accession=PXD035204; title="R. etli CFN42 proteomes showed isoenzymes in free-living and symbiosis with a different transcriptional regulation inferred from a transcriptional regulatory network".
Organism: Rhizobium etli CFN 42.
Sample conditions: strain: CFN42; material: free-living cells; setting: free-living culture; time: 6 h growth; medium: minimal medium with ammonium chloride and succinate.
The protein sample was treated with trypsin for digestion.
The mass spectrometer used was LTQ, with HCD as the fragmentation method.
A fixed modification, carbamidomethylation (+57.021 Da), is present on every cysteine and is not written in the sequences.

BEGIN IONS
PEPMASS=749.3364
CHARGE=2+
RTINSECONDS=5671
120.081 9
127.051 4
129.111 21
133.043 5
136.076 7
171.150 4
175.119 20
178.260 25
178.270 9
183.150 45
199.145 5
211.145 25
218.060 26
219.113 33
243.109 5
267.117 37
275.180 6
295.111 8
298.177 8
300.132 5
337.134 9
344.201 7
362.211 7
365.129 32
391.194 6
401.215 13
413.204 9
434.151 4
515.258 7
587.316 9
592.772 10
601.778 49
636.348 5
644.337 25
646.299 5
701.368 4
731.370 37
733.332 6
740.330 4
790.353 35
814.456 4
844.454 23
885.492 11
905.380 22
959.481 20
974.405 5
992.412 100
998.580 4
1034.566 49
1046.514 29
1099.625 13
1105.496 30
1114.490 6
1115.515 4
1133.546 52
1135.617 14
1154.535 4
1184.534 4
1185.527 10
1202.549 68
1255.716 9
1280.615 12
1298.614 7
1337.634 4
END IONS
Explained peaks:
175.119	y1 +R
391.194	y3 +TD
587.316	y5 +PV
644.337	y6 +G
731.370	y7 +S
844.454	y8 +L
959.481	y9 +D
1046.514	y10 +S
1133.546	y11 +S
1280.615	y12 +F
1337.634	y13 +G
218.060	b2 +CG
365.129	b3 +F
434.151	b4-H2O
133.043	a1
337.134	a3
740.330	parent-H2O^2
298.177	internal PVT
413.204	internal PVTD
120.081	imm. F
Call: CGFSSDLSGPVTDR
Probability correct: 99%
PTMs: only the fixed ones | Molecular formula: C61H96N18O24S | Calculated monoisotopic mass: 1496.6566 Da | Error: +1.1 ppm | Matched intensity: 31% | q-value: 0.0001 | Organism: Rhizobium etli
Likely also present: NQGVTIAIQNGGGLR, 2+, precursor 749.41. Ions: b2 243.109, b3 300.132, y7 701.368, y8 814.456, y9 885.492, y10 998.580, y11 1099.625, y13 1255.716